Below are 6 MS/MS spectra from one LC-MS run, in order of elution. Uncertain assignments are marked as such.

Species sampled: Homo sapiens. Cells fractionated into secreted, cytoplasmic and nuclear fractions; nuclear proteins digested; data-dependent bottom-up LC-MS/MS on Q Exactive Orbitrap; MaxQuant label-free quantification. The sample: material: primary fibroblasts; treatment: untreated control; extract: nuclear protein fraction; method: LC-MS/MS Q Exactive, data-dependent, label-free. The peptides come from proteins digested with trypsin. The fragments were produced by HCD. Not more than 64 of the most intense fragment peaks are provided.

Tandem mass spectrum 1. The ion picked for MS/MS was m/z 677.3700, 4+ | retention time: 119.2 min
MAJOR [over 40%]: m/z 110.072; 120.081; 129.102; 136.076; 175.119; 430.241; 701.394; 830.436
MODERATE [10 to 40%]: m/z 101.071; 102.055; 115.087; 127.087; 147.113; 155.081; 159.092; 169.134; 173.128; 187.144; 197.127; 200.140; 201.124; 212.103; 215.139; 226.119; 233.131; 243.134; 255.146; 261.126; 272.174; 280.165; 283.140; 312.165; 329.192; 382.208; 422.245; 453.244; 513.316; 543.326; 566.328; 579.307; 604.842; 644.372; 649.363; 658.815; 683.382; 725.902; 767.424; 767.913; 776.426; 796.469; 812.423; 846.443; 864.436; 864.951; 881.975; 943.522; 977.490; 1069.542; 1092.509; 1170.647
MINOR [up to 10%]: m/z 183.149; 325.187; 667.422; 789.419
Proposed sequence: GPQVALKGSRVDIETPNLEGTLTGPR isolated at M+1
Reliability: high, 90%
Mods: none
What each peak is: 101.071 [Q immonium], 102.055 [E immonium], 127.087 [a2+], 155.081 [b2+], 175.119 [y1+], 187.144 [int(TL-CO)], 197.127 [int(TL-H2O)], 212.103 [int(PN)], 215.139 [int(TL)], 226.119 [int(PQ)], 243.134 [int(IE)], 255.146 [a3+], 272.174 [y2+], 283.140 [b3+], 312.165 [y3-NH3+], 325.187 [int(PQV)], 329.192 [y3+], 382.208 [b4+], 430.241 [y4+], 453.244 [b5+], 543.326 [y5+], 566.328 [b6+], 604.842 [b12++], 644.372 [y6+], 683.382 [y7-H2O+], 701.394 [y7+], 725.902 [b14++], 767.424 [b15-H2O++], 767.913 [b15-NH3++], 776.426 [b15++], 812.423 [y8-H2O+], 830.436 [y8+], 881.975 [b17++], 943.522 [y9+]

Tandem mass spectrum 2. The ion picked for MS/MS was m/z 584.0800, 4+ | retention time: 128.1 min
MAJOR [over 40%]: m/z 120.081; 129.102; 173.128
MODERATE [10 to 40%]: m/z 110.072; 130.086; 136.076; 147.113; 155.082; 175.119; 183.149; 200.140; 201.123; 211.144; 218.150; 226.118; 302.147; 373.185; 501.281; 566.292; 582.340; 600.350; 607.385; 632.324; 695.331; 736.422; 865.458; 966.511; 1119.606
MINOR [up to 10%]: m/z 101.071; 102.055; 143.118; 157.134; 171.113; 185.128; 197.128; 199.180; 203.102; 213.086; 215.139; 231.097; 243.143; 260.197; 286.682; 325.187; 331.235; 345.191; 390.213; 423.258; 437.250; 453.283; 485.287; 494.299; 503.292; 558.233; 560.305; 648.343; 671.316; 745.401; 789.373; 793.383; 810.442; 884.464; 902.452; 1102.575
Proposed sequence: IPLNKFPGFAKPGTEQ[Deamidated]YLLAK
Reliability: low, 50%
Alternative assignments: IPLN[Deamidated]KFPGFAKPGTEQYLLAK (very low, 25%); IPLNKFPGFAKPGTEQYLLAK isolated at M+1 (very low, 15%)
What each peak is (best match): 102.055 [E immonium], 120.081 [F immonium], 129.102 [y1-H2O+], 130.086 [y1-NH3+], 136.076 [Y immonium], 147.113 [y1+], 183.149 [a2+], 200.140 [y2-H2O+], 201.123 [y2-NH3+], 211.144 [b2+], 218.150 [y2+], 302.147 [int(FPG)], 325.187 [int(PLN)], 331.235 [y3+], 373.185 [int(PGFA)], 390.213 [int(NKF)], 453.283 [int(PLNK)], 501.281 [int(PGFAK)], 600.350 [int(PLNKF)], 607.385 [y5+], 736.422 [y6+], 865.458 [y7+], 884.464 [y16++], 966.511 [y8+], 1102.575 [y10-H2O+]

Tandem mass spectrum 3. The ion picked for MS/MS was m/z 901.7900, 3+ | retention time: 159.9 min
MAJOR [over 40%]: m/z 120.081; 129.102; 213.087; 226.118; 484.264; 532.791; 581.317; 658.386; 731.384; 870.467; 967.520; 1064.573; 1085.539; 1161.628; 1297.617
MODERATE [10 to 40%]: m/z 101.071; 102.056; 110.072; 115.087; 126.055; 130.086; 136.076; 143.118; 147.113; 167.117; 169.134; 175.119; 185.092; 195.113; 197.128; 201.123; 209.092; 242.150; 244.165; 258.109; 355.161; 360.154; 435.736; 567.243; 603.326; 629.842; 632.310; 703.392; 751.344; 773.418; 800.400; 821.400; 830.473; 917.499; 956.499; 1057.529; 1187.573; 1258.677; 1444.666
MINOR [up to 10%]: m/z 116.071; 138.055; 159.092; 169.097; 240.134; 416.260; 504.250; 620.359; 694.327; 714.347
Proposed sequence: VREAFQPQEPDFPPPPPDLEQLR isolated at M+1
Reliability: high, 90%
Mods: none
What each peak is: 101.071 [Q immonium], 102.056 [E immonium], 120.081 [b2-NH3++], 167.117 [int(PP-CO)], 175.119 [y1+], 185.092 [int(PD-CO)], 195.113 [int(PP)], 213.087 [int(PD)], 226.118 [int(QP)], 242.150 [int(QL)], 258.109 [int(QE)], 355.161 [int(PQE)], 360.154 [int(PDF)], 416.260 [y3+], 435.736 [y7++], 484.264 [y8++], 532.791 [y9++], 567.243 [int(PQEPD)], 581.317 [y10++], 603.326 [b5+], 629.842 [y11++], 658.386 [y5+], 703.392 [a6+], 731.384 [b6+], 773.418 [y6+], 870.467 [y7+], 956.499 [b8+], 967.520 [y8+], 1064.573 [y9+], 1085.539 [b9+], 1161.628 [y10+], 1258.677 [y11+], 1297.617 [b11+]

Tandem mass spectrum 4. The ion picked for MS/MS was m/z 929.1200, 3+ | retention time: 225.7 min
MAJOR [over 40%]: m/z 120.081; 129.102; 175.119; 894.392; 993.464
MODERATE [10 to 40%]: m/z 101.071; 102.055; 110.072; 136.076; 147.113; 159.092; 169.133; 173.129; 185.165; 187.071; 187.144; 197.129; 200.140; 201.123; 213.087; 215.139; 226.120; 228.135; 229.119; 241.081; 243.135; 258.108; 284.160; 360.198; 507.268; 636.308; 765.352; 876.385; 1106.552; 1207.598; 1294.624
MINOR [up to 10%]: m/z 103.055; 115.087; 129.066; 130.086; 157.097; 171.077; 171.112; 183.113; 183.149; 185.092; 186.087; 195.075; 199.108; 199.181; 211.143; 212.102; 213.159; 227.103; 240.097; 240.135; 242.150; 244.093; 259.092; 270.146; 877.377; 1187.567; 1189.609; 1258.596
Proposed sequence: AKLLEEMDQEFGVSTLVEEEFGQR isolated at M+1
Reliability: high, 90%
Mods: none
What each peak is: 101.071 [Q immonium], 102.055 [E immonium], 120.081 [F immonium], 129.102 [int(GV-CO)], 157.097 [int(GV)], 175.119 [y1+], 183.113 [b2-NH3+], 185.165 [int(LV-CO)], 186.087 [int(GQ)], 187.144 [int(TL-CO)], 197.129 [int(TL-H2O)], 200.140 [b2+], 201.123 [int(VE-CO)], 213.159 [int(LV)], 215.139 [int(TL)], 229.119 [int(VE)], 240.097 [int(QE-H2O)], 241.081 [int(EE-H2O)], 243.135 [int(LE)], 244.093 [int(DQ)], 258.108 [int(QE)], 259.092 [int(EE)], 360.198 [y3+], 507.268 [y4+], 636.308 [y5+], 765.352 [y6+], 876.385 [y7-H2O+], 877.377 [y7-NH3+], 894.392 [y7+], 993.464 [y8+], 1106.552 [y9+], 1187.567 [b10+], 1207.598 [y10+], 1294.624 [y11+]

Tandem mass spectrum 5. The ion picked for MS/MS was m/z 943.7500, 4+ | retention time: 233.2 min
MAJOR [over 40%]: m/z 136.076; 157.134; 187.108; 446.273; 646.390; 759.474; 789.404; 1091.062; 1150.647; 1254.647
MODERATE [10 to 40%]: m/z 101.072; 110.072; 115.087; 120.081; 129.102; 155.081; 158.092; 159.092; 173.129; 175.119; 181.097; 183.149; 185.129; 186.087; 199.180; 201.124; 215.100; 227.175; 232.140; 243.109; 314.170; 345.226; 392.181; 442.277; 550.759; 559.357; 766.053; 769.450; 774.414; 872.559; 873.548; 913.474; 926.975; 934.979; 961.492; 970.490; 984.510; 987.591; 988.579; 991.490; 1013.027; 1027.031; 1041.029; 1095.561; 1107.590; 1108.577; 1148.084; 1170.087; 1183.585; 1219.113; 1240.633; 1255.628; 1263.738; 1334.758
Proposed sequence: DVVLSRVPEQEEDRTVSLQNAAAIYDLLSITLGR isolated at M+1
Reliability: high, 90%
Mods: none
What each peak is: 101.072 [Q immonium], 136.076 [Y immonium], 157.134 [int(AI-CO)], 158.092 [y1-NH3+], 173.129 [int(LS-CO)], 175.119 [y1+], 185.129 [int(AI)], 186.087 [int(NA)], 187.108 [a2+], 199.180 [int(LL-CO)], 201.124 [int(LS)], 215.100 [b2+], 227.175 [int(LL)], 232.140 [y2+], 243.109 [int(QN)], 314.170 [b3+], 345.226 [y3+], 392.181 [int(IYD)], 446.273 [y4+], 559.357 [y5+], 646.390 [y6+], 759.474 [y7+], 769.450 [b7+], 789.404 [b21+++], 872.559 [y8+], 926.975 [b16++], 961.492 [b17-H2O++], 970.490 [b17++], 987.591 [y9+], 1027.031 [b18++], 1091.062 [b19++], 1148.084 [b20++], 1150.647 [y10+], 1183.585 [b21++], 1219.113 [b22++], 1254.647 [b23++], 1263.738 [y11+], 1334.758 [y12+]

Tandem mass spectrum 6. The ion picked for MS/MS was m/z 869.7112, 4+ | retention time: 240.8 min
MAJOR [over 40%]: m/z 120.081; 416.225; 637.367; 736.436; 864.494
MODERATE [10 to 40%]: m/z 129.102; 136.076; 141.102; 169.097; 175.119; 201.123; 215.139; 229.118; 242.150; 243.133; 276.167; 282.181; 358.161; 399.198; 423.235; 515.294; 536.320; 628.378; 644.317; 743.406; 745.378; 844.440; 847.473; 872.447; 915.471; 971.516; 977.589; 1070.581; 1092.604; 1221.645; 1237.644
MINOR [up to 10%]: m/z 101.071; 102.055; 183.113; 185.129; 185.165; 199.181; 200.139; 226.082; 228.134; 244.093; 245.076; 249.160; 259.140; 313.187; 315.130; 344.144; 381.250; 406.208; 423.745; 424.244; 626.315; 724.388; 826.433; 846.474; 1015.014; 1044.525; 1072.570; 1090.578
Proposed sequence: DTGEKLTVAENEAETKLQAILEDIQVTLFTR
Reliability: very high, 99%
Mods: none
What each peak is: 101.071 [Q immonium], 102.055 [E immonium], 120.081 [F immonium], 175.119 [y1+], 183.113 [int(TV-H2O)], 185.129 [int(AI)], 200.139 [int(QV-CO)], 201.123 [int(TV)], 215.139 [int(LT)], 226.082 [int(EN-H2O)], 228.134 [int(QV)], 229.118 [int(DI)], 242.150 [int(LQ)], 243.133 [int(LE)], 244.093 [int(EN)], 245.076 [int(ED)], 259.140 [y2-NH3+], 276.167 [y2+], 313.187 [int(LQA)], 315.130 [int(AEN)], 358.161 [int(LED)], 406.208 [y3-NH3+], 423.235 [y3+], 423.745 [y7-H2O++], 536.320 [y4+], 626.315 [b6-H2O+], 637.367 [y5+], 644.317 [b6+], 736.436 [y6+], 745.378 [b7+], 826.433 [b8-H2O+], 844.440 [b8+], 846.474 [y7-H2O+], 847.473 [y7-NH3+], 864.494 [y7+], 915.471 [b9+], 977.589 [y8+], 1015.014 [b19++], 1044.525 [b10+], 1092.604 [y9+], 1221.645 [y10+]